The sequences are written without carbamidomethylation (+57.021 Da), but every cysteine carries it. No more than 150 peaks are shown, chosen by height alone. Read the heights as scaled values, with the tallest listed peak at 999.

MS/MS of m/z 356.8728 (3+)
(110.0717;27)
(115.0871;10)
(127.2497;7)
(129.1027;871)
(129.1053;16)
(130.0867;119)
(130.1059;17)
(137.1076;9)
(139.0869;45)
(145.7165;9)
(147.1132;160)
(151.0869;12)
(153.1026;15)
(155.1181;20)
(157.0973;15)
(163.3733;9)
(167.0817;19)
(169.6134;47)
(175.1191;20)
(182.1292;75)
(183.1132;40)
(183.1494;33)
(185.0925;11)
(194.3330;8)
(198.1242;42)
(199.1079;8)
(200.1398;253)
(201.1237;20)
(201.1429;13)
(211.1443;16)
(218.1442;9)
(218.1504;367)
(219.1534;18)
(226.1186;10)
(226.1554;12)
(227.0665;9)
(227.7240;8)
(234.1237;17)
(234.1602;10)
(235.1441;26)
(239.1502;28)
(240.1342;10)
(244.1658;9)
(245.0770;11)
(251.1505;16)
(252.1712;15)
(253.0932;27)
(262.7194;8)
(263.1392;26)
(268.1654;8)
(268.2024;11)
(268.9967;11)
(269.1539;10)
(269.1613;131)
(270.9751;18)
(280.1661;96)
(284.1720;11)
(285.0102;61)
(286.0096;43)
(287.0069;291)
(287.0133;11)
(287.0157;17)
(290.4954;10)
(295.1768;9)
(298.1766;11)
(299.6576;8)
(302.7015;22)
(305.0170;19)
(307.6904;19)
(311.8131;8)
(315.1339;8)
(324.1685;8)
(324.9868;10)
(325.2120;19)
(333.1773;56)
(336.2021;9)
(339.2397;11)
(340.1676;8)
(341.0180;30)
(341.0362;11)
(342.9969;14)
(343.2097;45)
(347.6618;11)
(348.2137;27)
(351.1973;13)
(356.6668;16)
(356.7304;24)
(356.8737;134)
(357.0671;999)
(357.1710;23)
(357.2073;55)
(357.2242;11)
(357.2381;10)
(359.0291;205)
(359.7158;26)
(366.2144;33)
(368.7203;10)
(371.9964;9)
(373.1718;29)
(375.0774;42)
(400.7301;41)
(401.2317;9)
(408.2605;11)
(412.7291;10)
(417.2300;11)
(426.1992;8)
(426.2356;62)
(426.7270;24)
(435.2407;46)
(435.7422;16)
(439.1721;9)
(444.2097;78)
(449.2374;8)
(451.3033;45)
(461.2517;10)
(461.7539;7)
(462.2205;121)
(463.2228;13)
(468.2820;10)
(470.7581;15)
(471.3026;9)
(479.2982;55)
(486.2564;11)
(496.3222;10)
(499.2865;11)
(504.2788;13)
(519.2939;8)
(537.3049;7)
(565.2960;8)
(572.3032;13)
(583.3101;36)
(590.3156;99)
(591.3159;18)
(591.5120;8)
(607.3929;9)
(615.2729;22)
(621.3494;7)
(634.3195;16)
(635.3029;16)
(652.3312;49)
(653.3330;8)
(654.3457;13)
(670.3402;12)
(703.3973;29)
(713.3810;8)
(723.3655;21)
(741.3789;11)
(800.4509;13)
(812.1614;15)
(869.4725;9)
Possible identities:
#1 AKS[Dehydrated]PLKEDAK, 90%
Theoretical neutral mass: 1067.5975 Da | Bond coverage: 9 of 9 | Precursor neutral mass: 1067.597 Da | Order not fixed by the main ion series: none
Assignments: y(1)+ = 147.1132; y(2)+ = 218.1504; y(3)+ = 333.1773; y(4)+ = 462.2205; y(5)+ = 590.3156; y(6)+ = 703.3973; y(7)+ = 800.4509; y(7)++ = 400.7301; y(8)+ = 869.4725; y(8)++ = 435.2407; y(8)+++ = 290.4954; y(9)++ = 499.2865; b(2)+ = 200.1398; b(3)+ = 269.1613; b(4)+ = 366.2144; b(5)+ = 479.2982; b(6)+ = 607.3929; b(7)++ = 368.7203; b(8)++ = 426.2356; y(1)-H2O+ = 129.1027; y(1)-NH3+ = 130.0867; y(2)-NH3+ = 201.1237; y(4)-H2O+ = 444.2097; y(5)-H2O+ = 572.3032; y(8)-NH3++ = 426.7270; b(2)-H2O+ = 182.1292; b(2)-NH3+ = 183.1132; b(3)-H2O+ = 251.1505; b(7)-H2O++ = 359.7158; b(8)-H2O++ = 417.2300; a(5)+ = 451.3033; precursor-NH3+++ = 351.1973; precursor+++ = 356.8737; int S[Dehydrated]P-CO = 139.0869; int S[Dehydrated]P = 167.0817; int PL-CO = 183.1494; int KS[Dehydrated] = 198.1242; int PL = 211.1443; int ED-H2O = 227.0665; int ED = 245.0770; int S[Dehydrated]PL = 280.1661; int KS[Dehydrated]P = 295.1768; int PLK = 339.2397; int KED = 373.1718; int KS[Dehydrated]PL = 408.2605; int PLKE = 468.2820; int LKED = 486.2564; int PLKED = 583.3101; int PLKEDA = 654.3457; y(1)-H2O+ 13C = 130.1059; b(2)+ 13C = 201.1429; y(2)+ 13C = 219.1534; precursor+++ 13C = 357.2073; y(7)++ 13C = 401.2317; y(8)++ 13C = 435.7422; y(4)+ 13C = 463.2228; y(5)+ 13C = 591.3159

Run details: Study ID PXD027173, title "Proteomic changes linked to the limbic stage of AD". organism=Homo sapiens. Proteolysis: trypsin. For these measurements the instrument was Q Exactive HF and fragmentation was done by HCD.